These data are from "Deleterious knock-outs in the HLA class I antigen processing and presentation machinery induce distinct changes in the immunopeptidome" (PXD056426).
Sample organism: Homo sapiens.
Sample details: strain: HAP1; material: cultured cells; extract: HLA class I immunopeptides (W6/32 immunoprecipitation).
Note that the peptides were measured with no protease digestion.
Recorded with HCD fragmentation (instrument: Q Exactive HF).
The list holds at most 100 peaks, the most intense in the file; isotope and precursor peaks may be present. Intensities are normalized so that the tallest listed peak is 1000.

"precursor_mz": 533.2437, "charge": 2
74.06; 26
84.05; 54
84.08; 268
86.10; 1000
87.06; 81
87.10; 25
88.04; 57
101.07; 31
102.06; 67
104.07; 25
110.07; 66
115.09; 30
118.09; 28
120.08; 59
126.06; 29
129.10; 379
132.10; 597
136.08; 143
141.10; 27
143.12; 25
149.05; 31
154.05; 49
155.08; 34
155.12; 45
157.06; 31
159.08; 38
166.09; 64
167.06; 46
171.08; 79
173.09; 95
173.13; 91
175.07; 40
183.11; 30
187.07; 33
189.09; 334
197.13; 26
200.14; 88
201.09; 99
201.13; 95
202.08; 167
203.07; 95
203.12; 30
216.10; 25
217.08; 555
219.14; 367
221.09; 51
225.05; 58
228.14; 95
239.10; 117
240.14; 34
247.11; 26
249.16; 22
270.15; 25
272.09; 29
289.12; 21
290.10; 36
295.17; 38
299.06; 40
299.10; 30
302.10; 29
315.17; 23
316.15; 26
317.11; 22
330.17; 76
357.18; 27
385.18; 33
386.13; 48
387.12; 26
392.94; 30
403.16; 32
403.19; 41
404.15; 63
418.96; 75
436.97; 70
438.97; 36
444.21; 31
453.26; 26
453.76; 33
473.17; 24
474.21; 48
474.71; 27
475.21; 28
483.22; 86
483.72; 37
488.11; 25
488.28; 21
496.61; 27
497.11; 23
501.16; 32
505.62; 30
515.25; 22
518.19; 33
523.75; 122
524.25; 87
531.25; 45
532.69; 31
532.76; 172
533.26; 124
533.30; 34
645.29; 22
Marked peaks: y1 +L (132.10) | y2 +S (219.14) | b2 +SE (217.08) | b3 +I (330.17) | b4 +N (444.21) | b5 +S (531.25) | b6 +N (645.29) | y2-18 (201.13) | y3-18 (316.15) | y4-18 (403.19) | a2 (189.09) | int SD-28 (175.07) | int IN-28 (200.14) | int NS (202.08) | int SD (203.07) | int IN (228.14) | int SDS-18 (272.09) | int SNS (289.12) | int SDS (290.10) | int NSD-18 (299.10) | int INS (315.17) | int NSD (317.11) | int EIN (357.18) | int NSNS (403.16) | int SNSD (404.15) | immonium E-18 (84.05) | immonium L/I (86.10) | immonium N (87.06) | immonium D (88.04) | immonium E (102.06) | immonium L/I 13C (87.10)
Sequence: SEINSNSDSL
Certainty: firm, 99%
Modified residues: none | Monoisotopic mass: 1064.4622 Da | Cleavages seen: 7 of 9 | From protein: Interferon-induced, double-stranded RNA-activated protein kinase (EIF2AK2, P19525) | Measured neutral mass: 1064.473 Da | Order not fixed by the main ion series: S1-E2, S7-D8